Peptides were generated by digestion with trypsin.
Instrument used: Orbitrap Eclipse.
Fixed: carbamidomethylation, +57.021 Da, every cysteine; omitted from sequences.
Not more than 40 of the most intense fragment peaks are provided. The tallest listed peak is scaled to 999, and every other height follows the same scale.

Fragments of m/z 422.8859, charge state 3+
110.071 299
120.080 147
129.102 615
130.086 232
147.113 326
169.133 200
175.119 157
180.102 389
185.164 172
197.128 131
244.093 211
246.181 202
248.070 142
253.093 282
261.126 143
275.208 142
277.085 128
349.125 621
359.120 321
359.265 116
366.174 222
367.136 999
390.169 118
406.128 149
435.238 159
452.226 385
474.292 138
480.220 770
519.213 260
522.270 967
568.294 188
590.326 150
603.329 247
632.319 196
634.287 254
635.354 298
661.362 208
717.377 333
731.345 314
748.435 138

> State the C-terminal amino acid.
Lysine, written K.

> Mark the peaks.
y1-18	129.102
y1-17	130.086
y1	147.113
b2-64	197.128
b2	261.126
y2	275.208
b3	390.169
int(M[Oxidation]EE)	406.128
y3	435.238
b4	519.213
y4	522.270
b5-64	568.294
y5	635.354
y6	748.435

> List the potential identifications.
LM[Oxidation]EELISCKK
Certainty: 99%
Likely co-fragmented peptide: HDNIANEDIVK (3+), giving y2 246.181, b2 253.093, y3 359.265, b3 367.136, y4 474.292, b4 480.220, y6 717.377